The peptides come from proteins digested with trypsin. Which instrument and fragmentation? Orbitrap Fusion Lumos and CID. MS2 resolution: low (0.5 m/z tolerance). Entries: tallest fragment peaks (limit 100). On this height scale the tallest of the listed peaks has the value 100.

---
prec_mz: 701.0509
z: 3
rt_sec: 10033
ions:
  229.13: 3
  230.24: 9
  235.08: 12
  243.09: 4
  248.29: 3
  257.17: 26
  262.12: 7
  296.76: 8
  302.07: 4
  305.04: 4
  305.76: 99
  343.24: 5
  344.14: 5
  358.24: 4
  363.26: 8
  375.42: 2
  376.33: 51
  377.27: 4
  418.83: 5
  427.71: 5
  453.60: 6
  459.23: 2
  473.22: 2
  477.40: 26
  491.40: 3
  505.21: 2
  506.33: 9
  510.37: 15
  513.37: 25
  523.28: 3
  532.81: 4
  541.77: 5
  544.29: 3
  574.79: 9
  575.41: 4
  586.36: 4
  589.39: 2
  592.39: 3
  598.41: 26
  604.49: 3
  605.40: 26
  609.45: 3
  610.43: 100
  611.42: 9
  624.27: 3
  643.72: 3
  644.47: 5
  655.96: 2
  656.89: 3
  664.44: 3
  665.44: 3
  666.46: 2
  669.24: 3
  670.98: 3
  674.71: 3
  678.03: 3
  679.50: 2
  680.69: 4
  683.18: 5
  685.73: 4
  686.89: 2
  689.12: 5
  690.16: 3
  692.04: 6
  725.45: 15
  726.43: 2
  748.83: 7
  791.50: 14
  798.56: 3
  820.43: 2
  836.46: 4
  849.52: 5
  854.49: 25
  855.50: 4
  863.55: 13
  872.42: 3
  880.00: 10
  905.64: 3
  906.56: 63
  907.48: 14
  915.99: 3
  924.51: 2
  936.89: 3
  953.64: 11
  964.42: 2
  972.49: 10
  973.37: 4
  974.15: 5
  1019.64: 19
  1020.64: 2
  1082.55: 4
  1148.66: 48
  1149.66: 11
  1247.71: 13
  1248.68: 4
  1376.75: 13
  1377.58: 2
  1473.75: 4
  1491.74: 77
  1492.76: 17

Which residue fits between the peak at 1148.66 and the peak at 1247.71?
The spacing of 99.05 matches valine (V), whose residue mass is 99.07.

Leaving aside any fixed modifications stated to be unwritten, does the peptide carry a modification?
Yes. The peptide carries the following: a TMT 6/10/11-plex tag on the N-terminus and a TMT 6/10/11-plex tag on K13.

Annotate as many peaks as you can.
| m/z | ion |
|---|---|
| 376.33 | y1 |
| 513.37 | y2 |
| 257.17 | y2(2+) |
| 610.43 | y3 |
| 305.76 | y3(2+) |
| 725.45 | y4 |
| 363.26 | y4(2+) |
| 854.49 | y5 |
| 953.64 | y6 |
| 477.40 | y6(2+) |
| 1082.55 | y7 |
| 598.41 | y8(2+) |
| 655.96 | y9(2+) |
| 798.56 | y11(2+) |
| 880.00 | y12(2+) |
| 343.24 | b1 |
| 506.33 | b2 |
| 605.40 | b3 |
| 791.50 | b4 |
| 906.56 | b5 |
| 1019.64 | b6 |
| 510.37 | b6(2+) |
| 1148.66 | b7 |
| 574.79 | b7(2+) |
| 1247.71 | b8 |
| 1376.75 | b9 |
| 1491.74 | b10 |
| 863.55 | b12(2+) |
| 592.39 | y3-H2O |
| 836.46 | y5-H2O |
| 1473.75 | b10-H2O |
| 377.27 | y1 13C |
| 611.42 | y3 13C |
| 726.43 | y4 13C |
| 855.50 | y5 13C |
| 907.48 | b5 13C |
| 1020.64 | b6 13C |
| 1149.66 | b7 13C |
| 1248.68 | b8 13C |
| 1377.58 | b9 13C |
| 1492.76 | b10 13C |

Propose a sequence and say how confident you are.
{"(+229.16)-LYVWDLEVEDPHK(+229.16)": "firm"}

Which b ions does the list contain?
b1, b2, b3, b4, b5, b6, b7, b8, b9, b10 and b12.